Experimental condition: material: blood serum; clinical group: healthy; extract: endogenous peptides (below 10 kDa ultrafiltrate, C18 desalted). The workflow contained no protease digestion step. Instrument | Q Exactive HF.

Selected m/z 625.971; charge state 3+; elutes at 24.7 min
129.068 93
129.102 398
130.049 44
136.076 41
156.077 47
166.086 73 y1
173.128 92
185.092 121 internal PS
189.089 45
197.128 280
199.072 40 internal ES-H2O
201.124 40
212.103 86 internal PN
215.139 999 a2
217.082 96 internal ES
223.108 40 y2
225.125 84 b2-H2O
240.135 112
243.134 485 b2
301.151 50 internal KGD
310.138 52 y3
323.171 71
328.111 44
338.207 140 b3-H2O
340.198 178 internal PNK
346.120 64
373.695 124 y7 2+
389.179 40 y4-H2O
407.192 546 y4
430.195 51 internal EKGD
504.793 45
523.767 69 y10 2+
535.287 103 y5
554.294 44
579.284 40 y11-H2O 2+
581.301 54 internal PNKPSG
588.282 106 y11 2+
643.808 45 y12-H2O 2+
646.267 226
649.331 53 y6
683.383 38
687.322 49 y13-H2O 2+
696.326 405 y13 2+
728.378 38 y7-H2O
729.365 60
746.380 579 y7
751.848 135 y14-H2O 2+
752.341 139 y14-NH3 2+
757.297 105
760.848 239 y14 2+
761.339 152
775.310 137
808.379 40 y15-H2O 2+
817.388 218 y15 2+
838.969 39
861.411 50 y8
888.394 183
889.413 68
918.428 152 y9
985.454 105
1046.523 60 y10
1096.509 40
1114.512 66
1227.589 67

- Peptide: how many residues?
  Its length is 17 residues.

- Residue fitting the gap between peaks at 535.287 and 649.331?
  The gap comes to 114.044. The residue that fits is asparagine (N), residue mass 114.043.

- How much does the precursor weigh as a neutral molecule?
  1874.891 Da, found by subtracting 1.00728 from the m/z and multiplying the difference by 3.

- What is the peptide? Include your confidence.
  EILESEEKGDPNKPSGF, 99%